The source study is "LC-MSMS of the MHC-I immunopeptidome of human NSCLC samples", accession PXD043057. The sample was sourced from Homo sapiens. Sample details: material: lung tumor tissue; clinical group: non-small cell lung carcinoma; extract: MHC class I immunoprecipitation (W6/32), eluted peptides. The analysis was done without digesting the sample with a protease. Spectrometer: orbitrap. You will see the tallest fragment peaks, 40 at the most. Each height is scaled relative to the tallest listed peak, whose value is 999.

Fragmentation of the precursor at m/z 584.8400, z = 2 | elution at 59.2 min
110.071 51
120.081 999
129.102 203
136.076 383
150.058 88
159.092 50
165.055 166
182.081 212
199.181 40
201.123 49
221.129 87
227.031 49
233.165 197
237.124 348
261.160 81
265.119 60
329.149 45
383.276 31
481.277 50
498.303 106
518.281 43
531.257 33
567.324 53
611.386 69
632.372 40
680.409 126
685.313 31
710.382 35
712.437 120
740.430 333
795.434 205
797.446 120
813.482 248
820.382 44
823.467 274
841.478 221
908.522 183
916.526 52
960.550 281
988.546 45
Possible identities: {"FLIDLKTRY": "very strong"}
Molecular formula: C56H89N13O14; Monoisotopic mass: 1167.6652 Da; Share of listed intensity explained: 48%; Cleavages seen: 5 of 8; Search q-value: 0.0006; From protein: Cyclin-H (CCNH, P51946); Organism: Homo sapiens; Precursor neutral mass: 1167.665 Da
Ions assigned:
120.081 immonium F
136.076 immonium Y
813.482 b7-18
182.081 y1
795.434 y6
233.165 a2
908.522 y7
680.409 y5
712.437 b6-18
261.160 b2
567.324 y4
Likely co-fragmented peptide: ILRDIETFY (2+), giving y2 329.149, b3 383.276, b4 498.303, b5 611.386, b6 740.430, b7 841.478, b8 988.546